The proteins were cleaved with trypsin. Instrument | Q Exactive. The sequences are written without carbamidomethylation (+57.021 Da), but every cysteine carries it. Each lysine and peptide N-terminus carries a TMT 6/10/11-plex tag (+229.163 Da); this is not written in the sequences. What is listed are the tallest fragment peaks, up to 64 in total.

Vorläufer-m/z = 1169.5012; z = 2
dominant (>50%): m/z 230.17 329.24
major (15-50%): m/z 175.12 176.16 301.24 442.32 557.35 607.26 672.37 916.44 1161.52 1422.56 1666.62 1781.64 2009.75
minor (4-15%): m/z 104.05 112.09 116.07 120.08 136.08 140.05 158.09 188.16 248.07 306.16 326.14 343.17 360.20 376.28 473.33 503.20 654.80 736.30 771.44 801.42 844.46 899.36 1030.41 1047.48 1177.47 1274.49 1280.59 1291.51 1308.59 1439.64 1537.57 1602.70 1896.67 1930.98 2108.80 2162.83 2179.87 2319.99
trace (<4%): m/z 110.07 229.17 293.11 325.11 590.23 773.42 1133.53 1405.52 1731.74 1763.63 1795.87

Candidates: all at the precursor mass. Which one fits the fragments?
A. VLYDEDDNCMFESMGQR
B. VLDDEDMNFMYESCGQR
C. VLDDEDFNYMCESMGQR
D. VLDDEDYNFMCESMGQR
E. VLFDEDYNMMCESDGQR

B
Number of matched b and y ions: 6 for A, 26 for B, 14 for C, 14 for D and 6 for E.

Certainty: 0.99
Fragment assignments:
104.05,immonium M
112.09,immonium R-NH3
120.08,immonium F
136.08,immonium Y
158.09,y1-NH3
175.12,y1
230.17,cleaved tag
248.07,int SC
293.11,int YE
301.24,a1
329.24,b1
343.17,y3-NH3
360.20,y3
442.32,b2
503.20,y4-NH3
557.35,b3
590.23,y5-NH3
607.26,y5
672.37,b4
736.30,y6
773.42,a5
801.42,b5
899.36,y7
916.44,b6
1030.41,y8
1047.48,b7
1133.53,a8
1161.52,b8
1177.47,y9
1274.49,y10-NH3
1280.59,a9
1291.51,y10
1308.59,b9
1405.52,y11-NH3
1422.56,y11
1439.64,b10
1537.57,y12
1602.70,b11
1666.62,y13
1731.74,b12
1763.63,y14-H2O
1781.64,y14
1896.67,y15
2009.75,y16